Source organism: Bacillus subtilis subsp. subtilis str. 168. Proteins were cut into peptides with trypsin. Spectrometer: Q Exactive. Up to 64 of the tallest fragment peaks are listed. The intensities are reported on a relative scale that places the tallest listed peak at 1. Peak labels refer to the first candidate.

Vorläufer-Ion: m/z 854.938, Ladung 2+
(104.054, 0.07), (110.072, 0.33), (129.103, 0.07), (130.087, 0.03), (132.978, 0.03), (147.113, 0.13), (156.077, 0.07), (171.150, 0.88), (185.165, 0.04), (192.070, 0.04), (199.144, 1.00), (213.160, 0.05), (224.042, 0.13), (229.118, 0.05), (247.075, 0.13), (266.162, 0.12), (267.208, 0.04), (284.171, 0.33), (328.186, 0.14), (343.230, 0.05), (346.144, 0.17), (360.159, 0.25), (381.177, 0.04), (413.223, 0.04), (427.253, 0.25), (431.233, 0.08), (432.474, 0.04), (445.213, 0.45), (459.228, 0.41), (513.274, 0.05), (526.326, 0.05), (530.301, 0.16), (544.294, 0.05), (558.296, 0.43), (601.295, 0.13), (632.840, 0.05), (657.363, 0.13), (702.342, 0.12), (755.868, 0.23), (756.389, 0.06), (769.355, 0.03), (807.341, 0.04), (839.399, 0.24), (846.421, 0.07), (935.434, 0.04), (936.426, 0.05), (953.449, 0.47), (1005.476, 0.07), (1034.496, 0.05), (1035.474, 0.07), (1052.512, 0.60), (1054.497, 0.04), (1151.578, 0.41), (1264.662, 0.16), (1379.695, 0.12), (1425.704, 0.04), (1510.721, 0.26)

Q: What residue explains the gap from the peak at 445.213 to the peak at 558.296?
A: Between the peaks lies a gap of 113.083, matching leucine or isoleucine (L/I), for which the residue mass is 113.084.

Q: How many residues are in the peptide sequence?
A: The peptide is 15 residues long.

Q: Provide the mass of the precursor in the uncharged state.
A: The value is 1707.861 Da, the product of (m/z − 1.00728) and 2.

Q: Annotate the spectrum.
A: y1 +K (147.113), y2 +H (284.171), y5 +STE (601.295), y6 +T (702.342), y7 +H (839.399), y8 +N (953.449), y9 +V (1052.512), y10 +V (1151.578), y11 +L (1264.662), y11++ (632.840), y12 +D (1379.695), y13 +M (1510.721), y13++ (755.868), b2 +VV (199.144), b4 +MD (445.213), b5 +L (558.296), b6 +V (657.363), b13 (1425.704), y1-H2O (129.103), y1-NH3 (130.087), y2-H2O (266.162), y8-H2O (935.434), y8-NH3 (936.426), y9-H2O (1034.496), y9-NH3 (1035.474), a2 (171.150), a5 (530.301), parent-NH3++ (846.421), int. LV-CO (185.165), int. LV (213.160), int. DL (229.118), int. MD (247.075), int. DLV (328.186), int. VMD (346.144), int. MDL (360.159), int. DLVV (427.253), int. VMDL (459.228), imm(M) (104.054), imm(H) (110.072)

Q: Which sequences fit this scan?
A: VVMDLVVNHTSTEHK (0.99)

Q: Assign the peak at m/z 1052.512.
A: Ion y9 is the peak at m/z 1052.512: the last 9 residues (VNHTSTEHK), charge 1+.